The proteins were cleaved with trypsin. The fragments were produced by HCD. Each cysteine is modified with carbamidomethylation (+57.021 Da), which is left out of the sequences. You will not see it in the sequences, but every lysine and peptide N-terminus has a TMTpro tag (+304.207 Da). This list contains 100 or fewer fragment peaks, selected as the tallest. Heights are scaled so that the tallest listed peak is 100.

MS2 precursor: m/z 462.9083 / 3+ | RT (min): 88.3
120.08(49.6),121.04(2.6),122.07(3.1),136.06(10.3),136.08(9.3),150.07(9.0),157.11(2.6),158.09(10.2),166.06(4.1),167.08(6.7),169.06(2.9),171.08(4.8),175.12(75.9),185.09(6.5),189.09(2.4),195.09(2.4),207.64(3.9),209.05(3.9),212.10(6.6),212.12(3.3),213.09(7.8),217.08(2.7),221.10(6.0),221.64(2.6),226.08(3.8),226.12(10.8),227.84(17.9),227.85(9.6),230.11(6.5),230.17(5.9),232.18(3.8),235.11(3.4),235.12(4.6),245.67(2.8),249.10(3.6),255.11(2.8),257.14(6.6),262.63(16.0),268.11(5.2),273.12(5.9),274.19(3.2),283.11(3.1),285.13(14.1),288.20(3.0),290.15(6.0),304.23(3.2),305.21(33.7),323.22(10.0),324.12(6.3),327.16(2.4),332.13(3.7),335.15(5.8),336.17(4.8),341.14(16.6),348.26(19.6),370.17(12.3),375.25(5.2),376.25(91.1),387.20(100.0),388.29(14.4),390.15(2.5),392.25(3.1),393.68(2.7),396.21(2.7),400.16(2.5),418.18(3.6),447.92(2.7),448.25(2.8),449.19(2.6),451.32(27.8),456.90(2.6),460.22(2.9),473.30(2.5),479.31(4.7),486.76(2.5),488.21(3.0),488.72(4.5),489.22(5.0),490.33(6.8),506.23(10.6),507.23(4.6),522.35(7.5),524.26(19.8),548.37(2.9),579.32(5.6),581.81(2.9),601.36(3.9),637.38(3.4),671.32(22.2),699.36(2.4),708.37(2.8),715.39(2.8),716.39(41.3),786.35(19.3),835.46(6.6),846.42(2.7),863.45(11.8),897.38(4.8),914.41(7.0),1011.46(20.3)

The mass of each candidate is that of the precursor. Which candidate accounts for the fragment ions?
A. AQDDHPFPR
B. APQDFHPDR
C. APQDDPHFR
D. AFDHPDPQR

B = APQDFHPDR.

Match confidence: confident
What each peak is: 120.08 is imm. F | 157.11 is y1-H2O | 158.09 is y1-NH3 | 175.12 is y1 | 185.09 is int PD-CO | 213.09 is int PD | 226.12 is int PQ | 235.12 is int HP | 257.14 is int FH-CO | 262.63 is y4 2+ | 273.12 is y2-NH3 | 285.13 is int FH | 290.15 is y2 | 305.21 is tag ion | 336.17 is y5 2+ | 341.14 is int PQD | 348.26 is a1 | 370.17 is y3-NH3 | 376.25 is b1 | 387.20 is y3 | 393.68 is y6 2+ | 400.16 is int DFH | 449.19 is y7-NH3 2+ | 456.90 is prec-H2O 3+ | 473.30 is b2 | 488.21 is int PQDF | 506.23 is y8 2+ | 507.23 is y4-NH3 | 524.26 is y4 | 601.36 is b3 | 671.32 is y5 | 699.36 is b4-NH3 | 716.39 is b4 | 786.35 is y6 | 835.46 is a5 | 846.42 is b5-NH3 | 863.45 is b5 | 897.38 is y7-NH3 | 914.41 is y7 | 1011.46 is y8